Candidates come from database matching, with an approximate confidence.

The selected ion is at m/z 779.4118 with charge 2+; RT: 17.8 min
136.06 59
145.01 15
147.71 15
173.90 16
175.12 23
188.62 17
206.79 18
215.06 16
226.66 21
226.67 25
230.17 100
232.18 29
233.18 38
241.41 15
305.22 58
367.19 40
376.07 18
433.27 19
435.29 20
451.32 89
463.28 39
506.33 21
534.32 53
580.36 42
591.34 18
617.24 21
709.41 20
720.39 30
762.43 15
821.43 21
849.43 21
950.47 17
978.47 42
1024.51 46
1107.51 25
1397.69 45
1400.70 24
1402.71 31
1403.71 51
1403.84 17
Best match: [TMTpro]-GTAGEEEEK[TMTpro] [99%]
Mass error: -5.7 ppm | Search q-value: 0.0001 | Source protein: Density-regulated protein (DENR, O43583) | Residues: 85-93 | Precursor neutral mass: 1556.809 Da | Specificity: one end was not made by the enzyme | Stretches of unproven order: G1-T2
Identified fragments: 451.32 -> y1, 580.36 -> y2, 709.41 -> y3, 1024.51 -> y6, 463.28 -> b2, 534.32 -> b3, 591.34 -> b4, 720.39 -> b5, 849.43 -> b6, 978.47 -> b7, 1107.51 -> b8, 821.43 -> y4-NH3, 950.47 -> y5-NH3, 435.29 -> a2, 506.33 -> a3, 305.22 -> tag ion

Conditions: The sample analysed here came from Homo sapiens. The sample: strain: LNCaP; material: nuclear lysate. The protease used was trypsin. The mass spectrometer used was Orbitrap Exploris 480, with HCD as the fragmentation method.